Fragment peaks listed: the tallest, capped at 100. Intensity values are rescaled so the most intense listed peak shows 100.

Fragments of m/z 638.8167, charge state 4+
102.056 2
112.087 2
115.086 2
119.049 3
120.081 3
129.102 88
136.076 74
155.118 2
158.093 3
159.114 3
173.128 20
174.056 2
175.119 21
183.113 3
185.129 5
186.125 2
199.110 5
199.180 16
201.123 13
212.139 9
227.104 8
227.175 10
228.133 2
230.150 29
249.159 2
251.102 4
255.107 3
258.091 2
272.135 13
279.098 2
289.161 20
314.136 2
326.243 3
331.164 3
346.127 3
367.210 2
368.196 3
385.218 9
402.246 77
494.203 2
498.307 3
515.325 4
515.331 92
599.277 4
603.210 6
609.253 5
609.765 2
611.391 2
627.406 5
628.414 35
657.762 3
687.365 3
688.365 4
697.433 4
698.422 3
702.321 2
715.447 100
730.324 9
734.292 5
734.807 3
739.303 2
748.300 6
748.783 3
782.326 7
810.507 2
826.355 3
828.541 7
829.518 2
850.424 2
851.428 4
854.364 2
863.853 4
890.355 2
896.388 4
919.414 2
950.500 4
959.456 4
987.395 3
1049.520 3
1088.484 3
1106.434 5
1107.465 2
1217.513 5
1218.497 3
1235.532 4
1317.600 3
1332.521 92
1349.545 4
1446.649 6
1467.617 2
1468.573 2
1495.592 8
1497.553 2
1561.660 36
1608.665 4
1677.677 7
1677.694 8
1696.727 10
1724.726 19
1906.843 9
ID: TKPESERMPC[Carbamidomethyl]TEDYLSLILNR
Confidence in the match: very high
Modified residues: carbamidomethylation on C10
Theoretical neutral mass: 2551.2411 Da
Mass error: -1.3 ppm
Matched intensity: 65%
Cleavages seen: 12 of 20
Taxon: Bos taurus
Measured neutral mass: 2551.238 Da
Cleavage: one end was not made by the enzyme
Identified fragments: 102.056 -> E immonium | 112.087 -> R-NH3 immonium | 136.076 -> Y immonium | 158.093 -> y(1)-NH3 | 173.128 -> int(LS-CO) | 175.119 -> y(1) | 183.113 -> int(LS-H2O) | 199.110 -> int(PE-CO) | 199.180 -> int(LI-CO) | 201.123 -> int(LS) | 212.139 -> b(2)-H2O | 227.104 -> int(PE) | 227.175 -> int(LI) | 228.133 -> int(LN) | 230.150 -> b(2) | 251.102 -> int(DY-CO) | 258.091 -> int(PC[Carbamidomethyl]) | 272.135 -> y(2)-NH3 | 279.098 -> int(DY) | 289.161 -> y(2) | 314.136 -> int(PES) | 346.127 -> int(ESE) | 385.218 -> y(3)-NH3 | 402.246 -> y(3) | 498.307 -> y(4)-NH3 | 515.331 -> y(4) | 599.277 -> int(PESER) | 603.210 -> int(PC[Carbamidomethyl]TED) | 611.391 -> y(5)-NH3 | 628.414 -> y(5) | 697.433 -> y(6)-H2O | 698.422 -> y(6)-NH3 | 715.447 -> y(6) | 730.324 -> int(PESERM) | 919.414 -> b(15)²⁺ | 959.456 -> b(8) | 1317.600 -> b(11) | 1446.649 -> b(12) | 1561.660 -> b(13) | 1696.727 -> a(14) | 1724.726 -> b(14) | 1906.843 -> b(16)-H2O

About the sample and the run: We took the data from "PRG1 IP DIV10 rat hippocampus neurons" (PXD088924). The sample was prepared from Rattus norvegicus. The protein sample was treated with trypsin for digestion. Instrument for these spectra: Q Exactive HF-X. Where isotope peaks gave a fragment's charge, it was converted to its singly charged m/z.